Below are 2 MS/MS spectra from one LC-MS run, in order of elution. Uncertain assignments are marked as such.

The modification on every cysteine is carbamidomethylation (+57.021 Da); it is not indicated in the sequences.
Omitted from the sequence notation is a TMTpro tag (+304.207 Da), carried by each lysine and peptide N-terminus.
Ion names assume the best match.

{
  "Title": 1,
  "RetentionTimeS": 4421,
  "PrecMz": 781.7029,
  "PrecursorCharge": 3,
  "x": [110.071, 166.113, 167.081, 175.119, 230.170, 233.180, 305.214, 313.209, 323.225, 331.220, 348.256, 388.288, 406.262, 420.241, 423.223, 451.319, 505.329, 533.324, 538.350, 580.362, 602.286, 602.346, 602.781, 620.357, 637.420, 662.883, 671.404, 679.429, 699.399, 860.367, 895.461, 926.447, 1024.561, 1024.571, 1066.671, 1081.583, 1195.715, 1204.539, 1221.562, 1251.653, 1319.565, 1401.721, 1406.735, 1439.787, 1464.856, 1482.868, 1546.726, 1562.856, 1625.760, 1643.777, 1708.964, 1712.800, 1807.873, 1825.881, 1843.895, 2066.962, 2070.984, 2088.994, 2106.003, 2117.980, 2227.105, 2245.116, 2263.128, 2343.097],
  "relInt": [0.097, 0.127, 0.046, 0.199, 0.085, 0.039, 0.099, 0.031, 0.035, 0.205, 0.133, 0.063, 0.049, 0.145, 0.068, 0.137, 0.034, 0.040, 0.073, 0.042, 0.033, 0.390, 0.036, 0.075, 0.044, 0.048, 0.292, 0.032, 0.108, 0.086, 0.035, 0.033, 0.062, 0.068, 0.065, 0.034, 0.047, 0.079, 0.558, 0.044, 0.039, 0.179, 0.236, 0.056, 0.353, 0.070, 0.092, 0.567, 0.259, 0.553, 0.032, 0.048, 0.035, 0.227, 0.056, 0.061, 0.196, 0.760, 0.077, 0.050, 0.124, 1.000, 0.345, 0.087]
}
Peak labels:
175.119 → y1
331.220 → y2
166.113 → y2(2+)
420.241 → b1
533.324 → b2
620.357 → b3
313.209 → y2-H2O
860.367 → y7-NH3
1625.760 → y15-H3PO4
1712.800 → y16-H3PO4
1825.881 → y17-H3PO4
602.346 → b3-H2O
699.399 → b4-H2O
1024.561 → b7-H2O
1081.583 → b8-H2O
505.329 → a2
2343.097 → precursor
423.223 → PPLN[Deamidated] internal
305.214 → cleaved tag
Candidate peptides:
1. DLSPPLN[Deamidated]GS[Phospho]TVSCSPDRR | likely

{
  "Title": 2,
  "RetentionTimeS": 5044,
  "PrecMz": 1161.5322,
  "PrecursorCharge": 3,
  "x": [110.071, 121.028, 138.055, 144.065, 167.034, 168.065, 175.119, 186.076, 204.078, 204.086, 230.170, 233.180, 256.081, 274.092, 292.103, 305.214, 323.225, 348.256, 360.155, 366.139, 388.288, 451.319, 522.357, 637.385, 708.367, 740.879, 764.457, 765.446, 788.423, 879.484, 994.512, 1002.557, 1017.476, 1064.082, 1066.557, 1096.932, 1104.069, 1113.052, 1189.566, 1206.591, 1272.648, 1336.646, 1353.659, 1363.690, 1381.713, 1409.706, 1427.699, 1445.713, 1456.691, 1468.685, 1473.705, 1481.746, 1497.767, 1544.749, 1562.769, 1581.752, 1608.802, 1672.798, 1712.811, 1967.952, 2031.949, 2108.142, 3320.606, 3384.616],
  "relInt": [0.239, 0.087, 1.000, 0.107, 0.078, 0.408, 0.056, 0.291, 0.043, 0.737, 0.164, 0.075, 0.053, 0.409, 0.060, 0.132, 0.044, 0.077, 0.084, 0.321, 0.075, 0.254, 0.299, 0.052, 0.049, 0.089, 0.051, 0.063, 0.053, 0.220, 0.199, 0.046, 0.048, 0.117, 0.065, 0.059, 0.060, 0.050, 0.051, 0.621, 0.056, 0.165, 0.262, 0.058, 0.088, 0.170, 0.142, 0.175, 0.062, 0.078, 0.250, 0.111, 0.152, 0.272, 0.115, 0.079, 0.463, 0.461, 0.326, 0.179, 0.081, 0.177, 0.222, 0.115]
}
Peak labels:
451.319 → y1
522.357 → y2
637.385 → y3
765.446 → y4
879.484 → y5
994.512 → y6
1206.591 → y8
1353.659 → y9
1468.685 → y10
1712.811 → y12
708.367 → b4
1066.557 → b8
1189.566 → y8-NH3
788.423 → b6-CH4SO
1002.557 → b8-CH4SO
1336.646 → b11-H3PO4
1473.705 → b12-H3PO4
1544.749 → b13-H3PO4
1672.798 → b14-H3PO4
2031.949 → b17-H3PO4
360.155 → PFD internal
110.071 → immonium H
305.214 → cleaved tag
Candidate peptides:
1. M[Oxidation]GQAGSTIS[Phospho]NSHAQPFDFPDDNQN[Deamidated]AK | very likely
Mods: oxidation on M1, phosphorylation on S9 and deamidation on N24; Error: +0.1 ppm

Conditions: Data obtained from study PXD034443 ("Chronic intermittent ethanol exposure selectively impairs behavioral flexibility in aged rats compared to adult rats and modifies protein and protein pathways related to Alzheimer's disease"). The sample was prepared from Rattus norvegicus. Experimental condition: material: hippocampus; time: aged (70 weeks old at start); extract: phosphopeptide enrichment; tmt mix: ethanol gavage and water gavage rats; fraction: 5. Cleaved with trypsin. The instrument in this experiment was Q Exactive HF.